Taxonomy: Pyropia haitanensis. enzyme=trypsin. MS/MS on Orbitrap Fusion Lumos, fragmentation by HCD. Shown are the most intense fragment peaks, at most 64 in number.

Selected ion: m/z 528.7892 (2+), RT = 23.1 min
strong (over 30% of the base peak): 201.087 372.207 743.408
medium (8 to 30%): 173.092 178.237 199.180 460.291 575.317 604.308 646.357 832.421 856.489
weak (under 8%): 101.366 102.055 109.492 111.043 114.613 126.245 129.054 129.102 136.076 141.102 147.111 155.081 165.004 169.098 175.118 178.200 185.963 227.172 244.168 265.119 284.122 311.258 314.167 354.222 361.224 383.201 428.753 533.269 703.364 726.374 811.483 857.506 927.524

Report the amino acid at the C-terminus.
Arginine [R].

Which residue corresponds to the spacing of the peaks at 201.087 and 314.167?
gap=113.080; residue=leucine or isoleucine (L/I); residue mass=113.084

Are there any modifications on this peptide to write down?
The answer is no.

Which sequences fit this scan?
AELPADVVSR - almost certain

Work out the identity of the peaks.
175.118 = y1; 361.224 = y3; 460.291 = y4; 575.317 = y5; 646.357 = y6; 743.408 = y7; 372.207 = y7 2+; 856.489 = y8; 428.753 = y8 2+; 201.087 = b2; 314.167 = b3; 726.374 = y7-NH3; 173.092 = a2; 141.102 = int PA-CO; 169.098 = int PA; 102.055 = imm E

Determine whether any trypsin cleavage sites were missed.
No, none.